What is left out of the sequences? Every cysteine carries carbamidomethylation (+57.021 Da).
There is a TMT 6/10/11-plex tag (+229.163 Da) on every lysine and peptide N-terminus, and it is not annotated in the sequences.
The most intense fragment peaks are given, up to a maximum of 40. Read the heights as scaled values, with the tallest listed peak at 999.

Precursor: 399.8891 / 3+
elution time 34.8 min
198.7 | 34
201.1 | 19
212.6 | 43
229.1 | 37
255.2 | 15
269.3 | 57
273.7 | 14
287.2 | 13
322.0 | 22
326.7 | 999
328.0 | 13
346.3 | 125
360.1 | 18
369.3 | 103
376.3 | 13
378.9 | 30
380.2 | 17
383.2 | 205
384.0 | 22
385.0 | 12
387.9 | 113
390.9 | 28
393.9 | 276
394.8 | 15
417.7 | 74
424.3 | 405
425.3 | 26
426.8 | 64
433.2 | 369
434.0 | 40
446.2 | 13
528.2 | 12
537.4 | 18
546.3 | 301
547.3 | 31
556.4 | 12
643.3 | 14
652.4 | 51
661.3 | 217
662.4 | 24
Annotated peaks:
y3 +GNR	346.3
y4 +S	433.2
y5 +L	546.3
y6 +D	661.3
y7++ +L	387.9
b2 +GH	424.3
b2++	212.6
b3++ +L	269.3
b4 +D	652.4
b4++	326.7
b5++ +L	383.2
b6++ +S	426.8
b6-H2O++	417.7
p-H2O+++	393.9
b2 M+1	425.3
y4 M+1	434.0
y5 M+1	547.3
y6 M+1	662.4
Possible identities:
1) GHLDLSGNR (0.99)
Mass error: -0.8 ppm; Explained intensity: 87%; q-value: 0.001; Protein: Leucine-rich alpha-2-glycoprotein (LRG1, P02750); Position in protein: 167-175; Order taken from the database: G1-H2, G7-R9

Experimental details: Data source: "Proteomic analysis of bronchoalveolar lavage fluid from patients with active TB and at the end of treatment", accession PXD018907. Organism(s): Homo sapiens. Conditions of this sample: material: bronchoalveolar lavage fluid supernatant; mixed groups: active TB pretreatment and end of treatment in one TMT set; extract: albumin and IgG depleted, C18 StageTip fractionated peptides; fraction: fraction 2. Proteins were subjected to digestion with trypsin. Mass spectrometer Orbitrap Fusion Lumos, fragmentation CID. Expect fragment mass errors of up to 0.5 m/z.